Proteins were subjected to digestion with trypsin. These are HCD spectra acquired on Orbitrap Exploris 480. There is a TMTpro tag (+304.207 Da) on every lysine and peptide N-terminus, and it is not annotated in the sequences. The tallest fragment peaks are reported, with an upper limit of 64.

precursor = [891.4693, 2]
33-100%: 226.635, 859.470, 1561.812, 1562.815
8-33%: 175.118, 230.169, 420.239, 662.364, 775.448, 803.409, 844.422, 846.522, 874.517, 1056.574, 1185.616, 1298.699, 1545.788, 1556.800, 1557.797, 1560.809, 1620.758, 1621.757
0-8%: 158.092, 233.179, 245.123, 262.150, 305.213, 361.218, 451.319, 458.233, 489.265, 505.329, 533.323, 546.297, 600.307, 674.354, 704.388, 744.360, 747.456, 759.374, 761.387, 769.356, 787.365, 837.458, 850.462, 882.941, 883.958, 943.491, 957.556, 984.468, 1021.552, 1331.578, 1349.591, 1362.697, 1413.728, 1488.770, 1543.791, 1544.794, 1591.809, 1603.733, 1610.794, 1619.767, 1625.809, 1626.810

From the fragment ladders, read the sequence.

Precursor m/z 891.4693 at 2+ works out to 1780.924 Da neutral mass.

The y series goes from the C-terminus, and its starting value is water plus a proton (19.018):
y1 175.118: +156.100 = R
y2 262.150: +87.032 = S
y3 361.218: +99.068 = V
y5 546.297: +185.079 = a gap (could be A + N, or G + Q, in either order)
y6 674.354: +128.057 = Q
y7 761.387: +87.033 = S
y(n) 1362.697: +601.310 = an open gap
End of the y ladder to MH+: 419.23 = D with the terminal +304.21

The b-ion series, read from the N-terminus, with a start of 1.007 (one proton):
b1 420.239: +419.232 = D with the terminal +304.21
b2 533.323: +113.084 = L/I
b3 662.364: +129.041 = E
b4 775.448: +113.084 = L/I
b5 874.517: +99.069 = V
b6 1021.552: +147.035 = M(+15.99)

Partial sequence: DLELVM(ox)SQ(185.079 Da)VSR. Leu and Ile weigh the same, so both are written L.

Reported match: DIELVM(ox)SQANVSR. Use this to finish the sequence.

AN weighs 185.080, for the gap of 185.079.
Calculated mass 1780.931 Da; observed 1780.924 Da.

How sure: very strong
Marked peaks: 859.47 (prec-CH4SO(2+)), 1298.70 (y12-CH4SO), 420.24 (b1), 775.45 (b4), 662.36 (b3), 846.52 (a5), 874.52 (b5), 175.12 (y1), 1056.57 (y10-CH4SO), 1185.62 (y11-CH4SO), 844.42 (y8-CH4SO), 761.39 (y7), 943.49 (y9-CH4SO), 674.35 (y6), 533.32 (b2), 245.12 (y2-NH3), 305.21 (intact tag), 747.46 (a4), 744.36 (y7-NH3), 1362.70 (y12), 262.15 (y2), 546.30 (y5), 1021.55 (b6), 158.09 (y1-NH3), 458.23 (y4-NH3), 505.33 (a2), 957.56 (b6-CH4SO), 361.22 (y3)